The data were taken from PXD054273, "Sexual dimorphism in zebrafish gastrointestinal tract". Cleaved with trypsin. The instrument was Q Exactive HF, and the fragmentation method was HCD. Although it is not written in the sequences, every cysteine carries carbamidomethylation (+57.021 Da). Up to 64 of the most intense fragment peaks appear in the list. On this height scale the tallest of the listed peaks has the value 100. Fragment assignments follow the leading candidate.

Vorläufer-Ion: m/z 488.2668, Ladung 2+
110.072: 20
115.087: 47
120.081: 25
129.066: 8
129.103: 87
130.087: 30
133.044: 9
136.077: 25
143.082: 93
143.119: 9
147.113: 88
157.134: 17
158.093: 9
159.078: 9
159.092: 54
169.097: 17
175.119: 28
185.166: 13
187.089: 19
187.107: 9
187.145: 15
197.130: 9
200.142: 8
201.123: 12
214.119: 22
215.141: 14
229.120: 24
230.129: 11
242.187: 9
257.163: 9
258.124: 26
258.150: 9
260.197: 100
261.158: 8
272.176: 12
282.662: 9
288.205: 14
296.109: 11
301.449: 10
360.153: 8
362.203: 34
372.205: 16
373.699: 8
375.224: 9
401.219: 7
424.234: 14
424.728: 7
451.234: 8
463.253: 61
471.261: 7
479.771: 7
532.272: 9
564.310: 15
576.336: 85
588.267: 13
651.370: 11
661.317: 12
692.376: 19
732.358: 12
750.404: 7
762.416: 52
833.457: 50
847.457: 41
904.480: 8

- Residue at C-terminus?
  Lysine (K).

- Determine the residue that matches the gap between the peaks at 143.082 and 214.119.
  Spacing 71.037 -> alanine (A), residue mass 71.037.

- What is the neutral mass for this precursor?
  Subtract 1.00728 from the m/z and multiply the result by 2: 974.519 Da.

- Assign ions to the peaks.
  115.09 = a2; 129.10 = y1-H2O; 130.09 = y1-NH3; 143.08 = b2; 147.11 = y1; 159.09 = immonium W; 187.15 = int IT-CO; 197.13 = int IT-H2O; 214.12 = b3; 215.14 = int IT; 230.13 = int AW-CO; 257.16 = y2-H2O; 258.12 = int AW; 362.20 = y3; 401.22 = int WIT; 463.25 = y4; 576.34 = y5; 762.42 = y6; 833.46 = y7

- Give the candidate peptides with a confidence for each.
  AAAWITSQK
ID confidence: 99%
Close rivals: none close